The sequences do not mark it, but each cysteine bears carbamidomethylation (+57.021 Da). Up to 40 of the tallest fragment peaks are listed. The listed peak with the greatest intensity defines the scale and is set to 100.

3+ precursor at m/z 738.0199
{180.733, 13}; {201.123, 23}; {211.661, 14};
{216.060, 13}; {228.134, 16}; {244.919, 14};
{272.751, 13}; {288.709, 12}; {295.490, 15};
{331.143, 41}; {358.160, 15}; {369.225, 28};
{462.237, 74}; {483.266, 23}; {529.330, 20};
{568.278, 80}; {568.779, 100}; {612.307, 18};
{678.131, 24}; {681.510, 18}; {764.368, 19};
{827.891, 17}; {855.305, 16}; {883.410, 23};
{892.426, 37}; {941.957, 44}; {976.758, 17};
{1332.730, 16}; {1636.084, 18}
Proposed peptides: {"MAQVQQYLDPDTREQYAR": "60%"}
Matched peaks:
ion	m/z
b3	331.143
y7²⁺	462.237
y9²⁺	568.278
y9²⁺ M+1	568.779
y13²⁺	827.891
y14-NH3²⁺	883.410

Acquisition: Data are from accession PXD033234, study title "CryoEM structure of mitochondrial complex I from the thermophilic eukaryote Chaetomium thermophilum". The analysed material came from Thermochaetoides thermophila. Experimental condition: material: purified mitochondrial complex I. Enzymatic digestion was performed using trypsin. Run on Orbitrap Fusion Lumos, fragmented with HCD.